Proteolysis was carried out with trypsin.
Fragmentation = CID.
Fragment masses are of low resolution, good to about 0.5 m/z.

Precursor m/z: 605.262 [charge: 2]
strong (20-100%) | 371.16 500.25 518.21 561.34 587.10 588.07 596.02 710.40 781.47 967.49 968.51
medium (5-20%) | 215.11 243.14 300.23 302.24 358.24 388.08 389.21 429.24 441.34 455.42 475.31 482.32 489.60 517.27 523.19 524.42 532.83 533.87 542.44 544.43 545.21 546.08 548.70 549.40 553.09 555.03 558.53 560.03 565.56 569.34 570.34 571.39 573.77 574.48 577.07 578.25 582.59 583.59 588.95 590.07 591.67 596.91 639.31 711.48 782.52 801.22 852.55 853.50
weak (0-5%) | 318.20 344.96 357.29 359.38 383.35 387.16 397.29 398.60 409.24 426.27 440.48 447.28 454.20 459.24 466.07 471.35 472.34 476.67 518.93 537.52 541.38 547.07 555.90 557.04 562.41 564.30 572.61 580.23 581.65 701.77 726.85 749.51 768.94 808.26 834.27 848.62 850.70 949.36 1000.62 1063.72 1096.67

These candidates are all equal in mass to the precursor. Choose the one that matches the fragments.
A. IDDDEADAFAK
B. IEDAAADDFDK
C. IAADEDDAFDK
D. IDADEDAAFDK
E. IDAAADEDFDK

Option: B; peptide: IEDAAADDFDK. Matched ions (b and y): 5 for A, 17 for B, 8 for C, 9 for D and 10 for E.

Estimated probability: 90%
Peak annotations:
215.11,a2
243.14,b2
358.24,b3
409.24,y3
429.24,b4
472.34,a5
482.32,b5-H2O
500.25,b5
524.42,y4
596.02,p-H2O++
639.31,y5
710.40,y6
711.48,y6 isotope
781.47,y7
782.52,y7 isotope
852.55,y8
967.49,y9
968.51,y9 isotope